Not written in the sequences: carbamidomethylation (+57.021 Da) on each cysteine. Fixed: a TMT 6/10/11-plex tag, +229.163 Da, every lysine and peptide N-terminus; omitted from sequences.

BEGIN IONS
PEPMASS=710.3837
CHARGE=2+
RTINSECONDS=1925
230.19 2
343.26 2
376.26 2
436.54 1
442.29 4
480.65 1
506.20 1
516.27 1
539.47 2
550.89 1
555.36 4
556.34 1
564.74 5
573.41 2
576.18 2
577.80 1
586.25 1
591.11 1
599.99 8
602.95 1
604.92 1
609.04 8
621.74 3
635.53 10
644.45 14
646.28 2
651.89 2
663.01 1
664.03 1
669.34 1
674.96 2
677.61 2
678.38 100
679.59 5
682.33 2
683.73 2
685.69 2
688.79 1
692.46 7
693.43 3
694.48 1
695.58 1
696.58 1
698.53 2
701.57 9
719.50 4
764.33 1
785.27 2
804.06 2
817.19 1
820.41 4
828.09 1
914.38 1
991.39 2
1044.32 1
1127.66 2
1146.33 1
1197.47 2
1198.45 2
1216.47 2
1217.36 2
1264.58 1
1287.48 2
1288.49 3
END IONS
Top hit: M[Oxidation]EEFVYK
How sure: probable, 90%
Mods: oxidation on M1; Molecular formula: C60[13C]8H104N10[15N]2O18S; Precursor mass error: +0.5 ppm; Intensity explained: 8%; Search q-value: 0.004; Protein: Adiponectin receptor protein 1 (ADIPOR1, Q96A54); Location: 80-86; Protein's organism: Homo sapiens; Order not shown by the fragments: M1-E3, F4-V5, Y6-K7
Explained peaks: 539.47 -> y2 +YK; 635.53 -> b3 +M[Oxidation]EE; 701.57 -> precursor-H2O^2

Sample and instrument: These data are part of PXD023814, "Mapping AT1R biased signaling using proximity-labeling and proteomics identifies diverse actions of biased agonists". Taxon: Homo sapiens. Conditions of this sample: material: cells (streptavidin-enriched proximity-labeled proteins); genotype: doxycycline-inducible AT1R-APEX overexpression; extract: biotin-streptavidin enrichment; method: TMT multiplexed labeling, Orbitrap. Proteins were digested with trypsin. Precursor fragmentation: CID. Fragment m/z values are accurate only to about 0.5.